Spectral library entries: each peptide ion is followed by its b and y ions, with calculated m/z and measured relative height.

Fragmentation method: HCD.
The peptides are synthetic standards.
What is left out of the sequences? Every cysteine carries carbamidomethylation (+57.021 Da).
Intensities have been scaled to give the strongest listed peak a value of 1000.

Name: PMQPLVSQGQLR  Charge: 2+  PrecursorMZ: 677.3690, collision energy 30
175.119 [33] y1
229.101 [229] b2
288.203 [5] y2
357.159 [350] b3
416.262 [3] y3
454.212 [20] b4
473.283 [48] y4
499.293 [75] y9^2
563.322 [15] y10^2
567.296 [25] b5
601.342 [33] y5
666.364 [17] b6
688.374 [247] y6
787.442 [104] y7
900.526 [60] y8
997.579 [1000] y9
1125.637 [102] y10
1256.678 [25] y11

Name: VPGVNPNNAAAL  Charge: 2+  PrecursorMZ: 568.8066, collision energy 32
132.102 [1000] y1
197.128 [217] b2
203.139 [755] y2
467.261 [283] b5
678.357 [325] b7
792.400 [984] b8
863.437 [570] b9
934.474 [530] b10
1005.511 [144] b11

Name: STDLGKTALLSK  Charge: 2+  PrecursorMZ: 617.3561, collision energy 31
147.113 [281] y1
189.087 [212] b2
234.145 [728] y2
304.114 [781] b3
347.229 [223] y3
380.750 [32] y7^2
409.261 [69] y8^2
417.198 [88] b4
444.245 [9] b9^2
460.313 [106] y4
465.803 [344] y9^2
474.219 [66] b5
500.787 [9] b10^2
523.316 [424] y10^2
531.350 [105] y5
573.840 [199] y11^2
602.314 [68] b6
632.398 [404] y6
703.362 [60] b7
760.493 [204] y7
774.399 [123] b8
817.514 [1000] y8
887.483 [285] b9
930.598 [255] y9
1000.567 [147] b10
1045.625 [325] y10
1087.599 [58] b11
1146.673 [9] y11

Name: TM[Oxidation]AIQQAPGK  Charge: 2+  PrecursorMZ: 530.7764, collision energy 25
249.090 [433] b2
301.187 [722] y3
320.127 [164] b3
372.224 [172] y4
433.212 [173] b4
480.253 [178] y9^2
628.341 [445] y6
741.425 [286] y7
812.462 [1000] y8

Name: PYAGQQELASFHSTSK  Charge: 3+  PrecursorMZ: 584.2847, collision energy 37
147.113 [1000] y1
234.145 [161] y2
261.123 [476] b2
332.160 [306] b3
335.193 [156] y3
389.182 [301] b4
397.196 [174] y7^2
422.225 [497] y4
517.241 [379] b5
559.283 [425] y5
645.299 [365] b6
706.352 [387] y6
774.342 [364] b7
793.384 [585] y7
864.421 [750] y8
977.505 [273] y9
1106.548 [254] y10

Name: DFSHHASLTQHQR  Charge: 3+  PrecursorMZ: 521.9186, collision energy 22
175.119 [78] y1
220.622 [83] y3^2
263.103 [172] b2
284.651 [22] y4^2
303.178 [179] y2
335.175 [201] y5^2
348.148 [31] b6^2
350.135 [55] b3
391.664 [105] b7^2
391.717 [50] y6^2
435.233 [166] y7^2
440.236 [378] y3
448.206 [189] b8^2
470.752 [178] y8^2
498.730 [230] b9^2
539.281 [517] y9^2
562.760 [169] b10^2
568.295 [311] y4
607.810 [358] y10^2
624.253 [93] b5
631.289 [165] b11^2
651.327 [1000] y11^2
669.343 [322] y5
695.318 [153] b12^2
869.459 [28] y7
895.406 [83] b8

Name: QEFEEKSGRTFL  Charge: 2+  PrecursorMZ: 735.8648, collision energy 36
258.108 [341] b2
404.737 [91] y7^2
405.177 [137] b3
593.341 [308] y5
607.314 [111] y10^2
670.318 [148] b11^2
680.373 [1000] y6
808.468 [639] y7
937.510 [693] y8
1066.553 [403] y9
1213.621 [512] y10